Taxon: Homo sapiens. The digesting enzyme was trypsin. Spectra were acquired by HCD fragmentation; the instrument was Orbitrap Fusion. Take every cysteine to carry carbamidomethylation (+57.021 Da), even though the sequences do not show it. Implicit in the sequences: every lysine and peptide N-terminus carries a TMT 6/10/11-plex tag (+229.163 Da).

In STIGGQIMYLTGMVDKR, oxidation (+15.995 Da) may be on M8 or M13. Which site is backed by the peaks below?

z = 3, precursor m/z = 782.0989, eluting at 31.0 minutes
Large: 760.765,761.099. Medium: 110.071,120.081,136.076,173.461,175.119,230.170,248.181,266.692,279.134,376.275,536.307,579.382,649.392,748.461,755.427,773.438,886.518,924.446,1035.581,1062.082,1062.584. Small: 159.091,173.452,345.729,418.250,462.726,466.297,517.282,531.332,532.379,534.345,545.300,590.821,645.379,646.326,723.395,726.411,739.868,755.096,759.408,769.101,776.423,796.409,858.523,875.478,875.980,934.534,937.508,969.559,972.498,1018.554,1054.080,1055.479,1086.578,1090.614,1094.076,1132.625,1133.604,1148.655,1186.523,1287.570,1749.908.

On the basis of y6 at 934.534, y7 at 1035.581 and y8 at 1148.655, the site that fits is M8, not M13. Modified at M8: STIGGQIM[+15.9949]YLTGMVDKR.

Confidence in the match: confident, 99%
Peak labels:
136.076	immonium Y
175.119	y1
230.170	whole tag
266.692	y2^2
418.250	b2
531.332	b3
532.379	y2
645.379	b5
755.427	b6-H2O
760.765	parent-CH4SO^3
761.099	parent-CH4SO^3 13C
773.438	b6
776.423	parent-NH3^3
858.523	a7
886.518	b7
934.534	y6
969.559	b8-CH4SO
1018.554	y7-NH3
1035.581	y7
1132.625	b9-CH4SO
1148.655	y8